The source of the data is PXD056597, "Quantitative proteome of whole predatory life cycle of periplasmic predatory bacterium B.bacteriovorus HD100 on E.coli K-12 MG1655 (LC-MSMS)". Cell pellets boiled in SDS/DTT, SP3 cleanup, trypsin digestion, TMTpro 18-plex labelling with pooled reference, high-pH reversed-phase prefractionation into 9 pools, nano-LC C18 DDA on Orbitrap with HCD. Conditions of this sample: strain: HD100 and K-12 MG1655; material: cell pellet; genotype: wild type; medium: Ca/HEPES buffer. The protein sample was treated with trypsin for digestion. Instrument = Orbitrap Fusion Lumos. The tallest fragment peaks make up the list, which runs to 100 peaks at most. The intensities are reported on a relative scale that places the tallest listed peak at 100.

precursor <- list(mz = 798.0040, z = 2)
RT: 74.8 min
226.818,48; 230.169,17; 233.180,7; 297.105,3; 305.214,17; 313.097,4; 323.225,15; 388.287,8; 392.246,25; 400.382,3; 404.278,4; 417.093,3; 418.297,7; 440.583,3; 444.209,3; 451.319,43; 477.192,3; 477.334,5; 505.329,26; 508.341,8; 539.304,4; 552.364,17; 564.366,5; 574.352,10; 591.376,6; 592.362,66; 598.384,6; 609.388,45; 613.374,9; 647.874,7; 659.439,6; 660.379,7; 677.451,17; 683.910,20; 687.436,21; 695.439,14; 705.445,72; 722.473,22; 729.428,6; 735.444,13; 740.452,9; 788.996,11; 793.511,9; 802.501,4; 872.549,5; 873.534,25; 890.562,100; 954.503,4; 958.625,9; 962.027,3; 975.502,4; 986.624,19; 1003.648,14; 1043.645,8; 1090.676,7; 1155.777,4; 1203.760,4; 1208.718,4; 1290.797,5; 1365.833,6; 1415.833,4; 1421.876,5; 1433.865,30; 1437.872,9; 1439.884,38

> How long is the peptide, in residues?
Residue count: 10.

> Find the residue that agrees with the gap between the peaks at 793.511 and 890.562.
Difference 97.051, in line with proline (P) (residue mass 97.053).

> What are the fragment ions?
305.21 whole tag
392.25 b1
451.32 y1
477.33 a2
505.33 b2
552.36 y2
564.37 a3
574.35 b3-H2O
591.38 y3-H2O
592.36 b3
609.39 y3
677.45 a4
687.44 b4-H2O
705.45 b4
722.47 y4
789.00 p-H2O^2
793.51 y5
802.50 b5
872.55 y6-H2O
873.53 b6
890.56 y6
958.63 a7
986.62 b7
1003.65 y7
1043.65 b8
1090.68 y8
1203.76 y9

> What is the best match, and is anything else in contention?
(+304.21)-SLSLPAIGTK(+304.21)
Match confidence: 99%

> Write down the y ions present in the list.
y1, y2, y3, y4, y5, y6, y7, y8 and y9.